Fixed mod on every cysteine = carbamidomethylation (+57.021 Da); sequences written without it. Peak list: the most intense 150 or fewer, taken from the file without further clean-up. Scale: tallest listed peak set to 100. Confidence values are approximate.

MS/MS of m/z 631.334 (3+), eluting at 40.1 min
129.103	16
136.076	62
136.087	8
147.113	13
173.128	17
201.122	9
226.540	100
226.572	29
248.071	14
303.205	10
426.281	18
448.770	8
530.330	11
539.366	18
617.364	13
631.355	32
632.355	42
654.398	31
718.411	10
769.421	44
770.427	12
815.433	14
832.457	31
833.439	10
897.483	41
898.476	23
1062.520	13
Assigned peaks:
mz,ion
147.113,y1 +K
303.205,y3 +GV
530.330,y5 +VQ
617.364,y6 +S
718.411,y7 +T
832.457,y8 +N
426.281,b4
539.366,b5 +I
654.398,b6 +D
769.421,b7 +D
897.483,b8 +Q
129.103,y1-H2O
815.433,y8-NH3
136.076,imm(Y)
770.427,b7 isotope
Shortlist:
#1 GRIVIDDQYNTSVQGVK (99%)
Mods: none; Molecular formula: C81H134N24O28; Matched intensity: 53%; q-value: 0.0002; Precursor neutral mass: 1890.980 Da; Residues the ladder does not order: G1-V4, V13-Q14, G15-V16

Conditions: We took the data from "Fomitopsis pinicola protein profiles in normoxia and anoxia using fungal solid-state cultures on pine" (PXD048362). Sampled organism(s): Fomitopsis pinicola. Digestion enzyme: trypsin. The instrument was Orbitrap Exploris 480.